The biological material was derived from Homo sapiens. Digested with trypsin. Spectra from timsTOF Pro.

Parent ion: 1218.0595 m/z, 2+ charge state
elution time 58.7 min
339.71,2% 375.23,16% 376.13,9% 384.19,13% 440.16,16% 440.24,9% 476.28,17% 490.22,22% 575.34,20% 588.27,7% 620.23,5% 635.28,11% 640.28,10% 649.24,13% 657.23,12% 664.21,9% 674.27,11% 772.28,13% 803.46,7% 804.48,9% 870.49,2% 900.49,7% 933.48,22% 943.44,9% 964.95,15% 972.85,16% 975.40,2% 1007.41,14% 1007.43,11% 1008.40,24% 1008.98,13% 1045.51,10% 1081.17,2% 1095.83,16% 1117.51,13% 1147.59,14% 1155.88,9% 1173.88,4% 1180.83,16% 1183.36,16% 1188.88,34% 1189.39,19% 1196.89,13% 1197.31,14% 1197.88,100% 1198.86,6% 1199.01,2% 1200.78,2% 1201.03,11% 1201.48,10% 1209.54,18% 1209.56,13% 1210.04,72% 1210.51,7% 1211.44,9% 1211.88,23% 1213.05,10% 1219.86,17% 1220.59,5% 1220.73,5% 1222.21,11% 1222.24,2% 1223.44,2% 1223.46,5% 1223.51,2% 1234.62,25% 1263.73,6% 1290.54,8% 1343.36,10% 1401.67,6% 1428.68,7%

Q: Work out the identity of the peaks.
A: 375.23 [y3 +SLR], 476.28 [y4 +T], 575.34 [y5 +V], 803.46 [y7 +ID], 1147.59 [y10 +NTE], 1234.62 [y11 +S], 1428.68 [y13 +GH], 1117.51 [y19++], 376.13 [b3 +NSC(+71.04)], 588.27 [b5 +IV], 1007.41 [b8 +C(+71.04)NM], 1201.48 [b10 +GH], 964.95 [y17-H2O++], 1209.54 [p-NH3++]

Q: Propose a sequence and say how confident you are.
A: NSC(+71.04)IVC(+71.04)NMGHSNTEIDVTSLR, secure

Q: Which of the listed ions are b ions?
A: b3, b5, b8 and b10.

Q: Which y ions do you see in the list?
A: y3, y4, y5, y7, y10, y11, y13 and y19.

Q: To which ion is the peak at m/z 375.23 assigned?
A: The peak at m/z 375.23 is assigned to y3, which represents the last 3 residues (SLR), charge 1+.